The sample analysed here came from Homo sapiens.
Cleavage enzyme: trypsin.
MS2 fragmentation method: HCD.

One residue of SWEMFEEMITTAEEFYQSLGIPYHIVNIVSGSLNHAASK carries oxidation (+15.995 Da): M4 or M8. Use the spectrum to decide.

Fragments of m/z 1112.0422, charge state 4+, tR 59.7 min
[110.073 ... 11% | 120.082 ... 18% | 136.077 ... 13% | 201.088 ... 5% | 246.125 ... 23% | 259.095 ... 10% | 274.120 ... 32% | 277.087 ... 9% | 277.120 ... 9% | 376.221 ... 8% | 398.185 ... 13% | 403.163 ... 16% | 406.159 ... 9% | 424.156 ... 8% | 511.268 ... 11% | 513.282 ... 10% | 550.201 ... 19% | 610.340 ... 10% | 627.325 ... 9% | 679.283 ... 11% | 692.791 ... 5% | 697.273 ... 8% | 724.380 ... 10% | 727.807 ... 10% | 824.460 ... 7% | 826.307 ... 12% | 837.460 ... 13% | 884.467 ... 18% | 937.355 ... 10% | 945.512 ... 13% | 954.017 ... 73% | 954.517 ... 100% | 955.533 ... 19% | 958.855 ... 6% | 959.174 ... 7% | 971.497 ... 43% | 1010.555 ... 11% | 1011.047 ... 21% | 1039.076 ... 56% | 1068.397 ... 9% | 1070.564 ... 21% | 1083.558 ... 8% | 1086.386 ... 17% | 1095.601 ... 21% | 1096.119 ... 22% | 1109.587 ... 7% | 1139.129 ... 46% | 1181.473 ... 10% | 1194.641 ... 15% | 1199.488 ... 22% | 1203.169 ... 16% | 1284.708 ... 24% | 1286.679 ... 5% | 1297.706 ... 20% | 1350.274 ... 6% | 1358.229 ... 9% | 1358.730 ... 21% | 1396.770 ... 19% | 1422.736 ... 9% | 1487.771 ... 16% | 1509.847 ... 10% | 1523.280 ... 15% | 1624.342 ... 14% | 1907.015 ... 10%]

The signal assigned to b4+ at 550.201, b5+ at 697.273 and b6+ at 826.307 is compatible with M4 and not with M8. M4 is the modified position, so the peptide reads SWEM[+15.9949]FEEMITTAEEFYQSLGIPYHIVNIVSGSLNHAASK.

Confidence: 0.99
Labelled peaks: 110.073 -> Imm-H | 120.082 -> Imm-F | 136.077 -> Imm-Y | 201.088 -> int AE | 246.125 -> a2+ | 259.095 -> int EE | 274.120 -> b2+ | 277.087 -> int EM[+15.9949] | 277.120 -> int FE | 376.221 -> y4+ | 398.185 -> int PYH | 403.163 -> b3+ | 424.156 -> int EM[+15.9949]F | 511.268 -> int IPYH | 513.282 -> y5+ | 550.201 -> b4+ | 610.340 -> int PYHIV | 627.325 -> y6+ | 697.273 -> b5+ | 724.380 -> int PYHIVN | 826.307 -> b6+ | 884.467 -> y9+ | 937.355 -> b7-H2O+ | 945.512 -> y18-NH3++ | 954.017 -> y18++ | 954.517 -> y18++ isotope | 971.497 -> y10+ | 1010.555 -> y19++ | 1039.076 -> y20++ | 1068.397 -> b8-H2O+ | 1070.564 -> y11+ | 1086.386 -> b8+ | 1095.601 -> y21++ | 1139.129 -> y22++ | 1181.473 -> b9-H2O+ | 1194.641 -> y23-NH3++ | 1199.488 -> b9+ | 1203.169 -> y23++ | 1284.708 -> y24++ | 1297.706 -> y13+ | 1358.229 -> y25++ | 1358.730 -> y25++ isotope | 1396.770 -> y14+ | 1422.736 -> y26++ | 1509.847 -> y15+ | 1907.015 -> y18+